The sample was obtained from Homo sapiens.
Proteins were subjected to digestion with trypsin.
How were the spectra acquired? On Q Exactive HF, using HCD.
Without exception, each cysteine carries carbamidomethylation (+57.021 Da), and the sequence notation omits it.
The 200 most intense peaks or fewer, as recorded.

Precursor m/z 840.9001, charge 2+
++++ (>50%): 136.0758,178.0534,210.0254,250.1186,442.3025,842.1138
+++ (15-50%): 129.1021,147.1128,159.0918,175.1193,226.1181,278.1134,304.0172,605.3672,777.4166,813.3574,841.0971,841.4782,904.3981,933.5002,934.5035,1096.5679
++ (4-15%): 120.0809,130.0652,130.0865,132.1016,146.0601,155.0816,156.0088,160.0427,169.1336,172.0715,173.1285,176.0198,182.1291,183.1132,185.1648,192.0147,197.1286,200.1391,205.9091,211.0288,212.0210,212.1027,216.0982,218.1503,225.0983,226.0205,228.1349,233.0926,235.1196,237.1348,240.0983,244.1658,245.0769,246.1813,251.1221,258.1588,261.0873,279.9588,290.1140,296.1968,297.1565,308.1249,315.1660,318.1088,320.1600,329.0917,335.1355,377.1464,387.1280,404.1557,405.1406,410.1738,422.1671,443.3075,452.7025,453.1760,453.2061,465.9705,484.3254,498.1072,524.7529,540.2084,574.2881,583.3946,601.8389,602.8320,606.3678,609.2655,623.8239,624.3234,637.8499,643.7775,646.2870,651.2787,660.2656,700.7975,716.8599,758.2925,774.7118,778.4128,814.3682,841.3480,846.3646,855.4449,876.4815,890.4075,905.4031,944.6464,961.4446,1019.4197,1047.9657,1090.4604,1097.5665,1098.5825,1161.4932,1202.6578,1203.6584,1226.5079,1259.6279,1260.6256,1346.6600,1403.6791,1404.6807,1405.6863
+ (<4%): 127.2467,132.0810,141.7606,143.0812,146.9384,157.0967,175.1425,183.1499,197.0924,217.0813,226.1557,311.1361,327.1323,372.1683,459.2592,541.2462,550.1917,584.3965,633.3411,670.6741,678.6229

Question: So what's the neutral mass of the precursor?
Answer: Evaluating 2 × (m/z − 1.00728) gives 1679.786 Da.

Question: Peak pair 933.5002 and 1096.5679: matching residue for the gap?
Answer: The gap is 163.0677, which matches tyrosine (Y), residue mass 163.0633.

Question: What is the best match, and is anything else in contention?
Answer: NYGSYYGVGDYPVVK - very strong, 99%

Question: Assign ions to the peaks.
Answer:
147.1128,y1
246.1813,y2
442.3025,y4
605.3672,y5
777.4166,y7
876.4815,y8
933.5002,y9
1096.5679,y10
1259.6279,y11
1346.6600,y12
1403.6791,y13
278.1134,b2
335.1355,b3
422.1671,b4
129.1021,y1-H2O
130.0865,y1-NH3
261.0873,b2-NH3
318.1088,b3-NH3
404.1557,b4-H2O
405.1406,b4-NH3
250.1186,a2
290.1140,int(YGS-H2O)
296.1968,int(PVV)
308.1249,int(YGS)
320.1600,int(YGV)
459.2592,int(YPVV)
136.0758,Y immonium
251.1221,a2 M+1
443.3075,y4 M+1
606.3678,y5 M+1
778.4128,y7 M+1
934.5035,y9 M+1
1097.5665,y10 M+1
1260.6256,y11 M+1
1404.6807,y13 M+1
1405.6863,y13 M+2

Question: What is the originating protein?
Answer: Zona pellucida sperm-binding protein 4 (ZP4, Q12836), residues 326 to 340.

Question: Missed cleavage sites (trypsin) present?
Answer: It has none.

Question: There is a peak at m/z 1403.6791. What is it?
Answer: The peak at m/z 1403.6791 comes from y13, that is, the last 13 residues (GSYYGVGDYPVVK), charge 1+.